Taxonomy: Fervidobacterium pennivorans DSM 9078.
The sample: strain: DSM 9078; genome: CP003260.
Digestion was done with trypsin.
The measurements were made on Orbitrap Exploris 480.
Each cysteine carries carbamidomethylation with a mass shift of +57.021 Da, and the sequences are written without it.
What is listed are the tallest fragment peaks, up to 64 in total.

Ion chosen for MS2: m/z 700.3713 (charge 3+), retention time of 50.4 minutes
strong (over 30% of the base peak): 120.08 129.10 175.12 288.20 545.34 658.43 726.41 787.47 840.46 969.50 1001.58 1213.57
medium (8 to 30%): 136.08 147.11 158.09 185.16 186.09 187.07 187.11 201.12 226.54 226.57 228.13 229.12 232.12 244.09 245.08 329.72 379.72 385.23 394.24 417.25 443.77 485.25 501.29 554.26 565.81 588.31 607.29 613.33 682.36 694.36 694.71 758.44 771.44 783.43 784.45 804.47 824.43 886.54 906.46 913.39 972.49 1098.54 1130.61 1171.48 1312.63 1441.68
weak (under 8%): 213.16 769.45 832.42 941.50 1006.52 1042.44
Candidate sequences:
  VIRDELGGEEDVEIKEIR (confidence 0.99)
Elemental formula: C89H151N25O33
Explained intensity: 68%
From protein: Lon protease (lon, H9UA14)
Protein positions: 263-280
Species: Fervidobacterium pennivorans
Observed mass: 2098.092 Da
Stretches of unproven order: V1-I2, R3-E5
Marked peaks: y1-17 (158.09), y1 (175.12), a2 (185.16), int. GE (187.07), int. VE-28 (201.12), b2 (213.16), int. LGG (228.13), int. VE (229.12), int. GGE (244.09), int. DE (245.08), y2 (288.20), y5(2+) (329.72), y6-18(2+) (385.23), y6(2+) (394.24), y3 (417.25), y7(2+) (443.77), b9(2+) (485.25), y8(2+) (501.29), y4 (545.34), y9(2+) (565.81), b11(2+) (607.29), b5 (613.33), y5 (658.43), parent-18(3+) (694.36), b6 (726.41), y6-18 (769.45), b7 (783.43), y6 (787.47), b8 (840.46), y7 (886.54), b16(2+) (906.46), a9 (941.50), b9 (969.50), b10 (1098.54), y9 (1130.61), b11 (1213.57), b12 (1312.63), b13 (1441.68)